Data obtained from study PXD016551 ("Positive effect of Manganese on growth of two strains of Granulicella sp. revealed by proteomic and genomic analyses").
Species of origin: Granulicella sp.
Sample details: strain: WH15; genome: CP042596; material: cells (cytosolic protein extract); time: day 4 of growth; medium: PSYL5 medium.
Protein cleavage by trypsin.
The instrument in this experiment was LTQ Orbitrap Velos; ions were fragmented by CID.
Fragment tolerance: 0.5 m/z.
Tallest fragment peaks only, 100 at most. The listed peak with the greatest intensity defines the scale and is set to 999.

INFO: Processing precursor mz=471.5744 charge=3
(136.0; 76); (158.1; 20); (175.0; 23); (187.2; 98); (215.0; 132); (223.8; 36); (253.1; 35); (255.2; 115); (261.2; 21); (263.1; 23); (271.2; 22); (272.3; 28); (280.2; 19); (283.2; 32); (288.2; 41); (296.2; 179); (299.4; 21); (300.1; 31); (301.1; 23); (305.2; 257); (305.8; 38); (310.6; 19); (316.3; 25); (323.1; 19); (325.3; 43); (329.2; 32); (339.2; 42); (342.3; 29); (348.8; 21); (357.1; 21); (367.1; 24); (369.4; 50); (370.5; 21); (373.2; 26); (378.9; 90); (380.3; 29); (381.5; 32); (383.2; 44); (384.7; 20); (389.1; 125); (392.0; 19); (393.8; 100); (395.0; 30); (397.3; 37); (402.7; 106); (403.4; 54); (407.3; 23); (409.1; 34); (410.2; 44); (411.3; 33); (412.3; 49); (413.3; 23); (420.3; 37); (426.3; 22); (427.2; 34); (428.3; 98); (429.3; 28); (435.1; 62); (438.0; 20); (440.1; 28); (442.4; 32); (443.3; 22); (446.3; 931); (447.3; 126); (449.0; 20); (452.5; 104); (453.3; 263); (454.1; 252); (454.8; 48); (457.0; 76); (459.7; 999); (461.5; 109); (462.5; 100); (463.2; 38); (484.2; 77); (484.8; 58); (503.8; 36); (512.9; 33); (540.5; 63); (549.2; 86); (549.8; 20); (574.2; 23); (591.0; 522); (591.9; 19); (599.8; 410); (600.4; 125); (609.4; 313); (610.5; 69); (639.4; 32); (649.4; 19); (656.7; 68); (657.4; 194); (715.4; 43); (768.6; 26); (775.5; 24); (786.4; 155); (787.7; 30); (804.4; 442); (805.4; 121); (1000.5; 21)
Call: TLTPEDFYGTIR
Confidence in the match: confident
PTMs: none; Formula: C64H97N15O21; Calculated mass: 1411.6983 Da; Intensity explained: 50%; Bond coverage: 8 of 11; Measured neutral mass: 1411.701 Da; Residues whose order the peaks leave open: T1-L2, E5-D6, T10-I11
Labelled peaks: 136.0 immonium Y; 175.0 y1; 187.2 a2; 215.0 b2; 305.2 y5^2+; 316.3 b3; 378.9 y6^2+; 389.1 y3; 393.8 b7-H2O^2+; 402.7 b7^2+; 428.3 y4-H2O; 446.3 y4; 447.3 y4 M+1; 549.2 y9^2+; 591.0 y10-H2O^2+; 599.8 y10^2+; 609.4 y5; 610.5 y5 M+1; 657.4 b6; 786.4 b7-H2O; 804.4 b7; 805.4 b7 M+1; 1000.5 y8